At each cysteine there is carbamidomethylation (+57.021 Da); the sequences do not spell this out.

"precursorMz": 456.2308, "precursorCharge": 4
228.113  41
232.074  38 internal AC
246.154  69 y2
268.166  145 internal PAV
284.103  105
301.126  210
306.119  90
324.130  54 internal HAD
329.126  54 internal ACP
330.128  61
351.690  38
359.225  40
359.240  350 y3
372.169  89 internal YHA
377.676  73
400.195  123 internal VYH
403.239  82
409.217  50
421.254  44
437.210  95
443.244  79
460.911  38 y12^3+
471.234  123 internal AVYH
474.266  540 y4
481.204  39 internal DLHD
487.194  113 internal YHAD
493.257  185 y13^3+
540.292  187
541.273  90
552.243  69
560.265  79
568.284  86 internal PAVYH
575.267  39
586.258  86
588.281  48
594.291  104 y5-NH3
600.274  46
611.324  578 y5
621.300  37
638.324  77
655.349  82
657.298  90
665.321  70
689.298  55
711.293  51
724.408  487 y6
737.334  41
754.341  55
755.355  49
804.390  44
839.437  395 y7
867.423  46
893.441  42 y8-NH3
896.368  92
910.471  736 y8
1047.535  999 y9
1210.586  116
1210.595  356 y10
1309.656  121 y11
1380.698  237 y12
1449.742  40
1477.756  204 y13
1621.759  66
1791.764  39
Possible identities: {"IACPAVYHADLHDLAR": "99%"}
Calculated mass: 1820.8992 Da | Backbone bonds with an ion: 12 of 15 | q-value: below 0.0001 | From protein: Ornithine carbamoyltransferase (argF, Q9A653) | Organism: Caulobacter vibrioides | Measured neutral mass: 1820.894 Da

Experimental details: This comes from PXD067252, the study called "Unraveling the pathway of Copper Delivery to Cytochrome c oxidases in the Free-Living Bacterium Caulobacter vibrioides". The biological material was derived from Caulobacter vibrioides NA1000. Sample details: strain: NA1000; material: whole cells. The peptides come from proteins digested with trypsin. Acquisition was done on timsTOF Pro.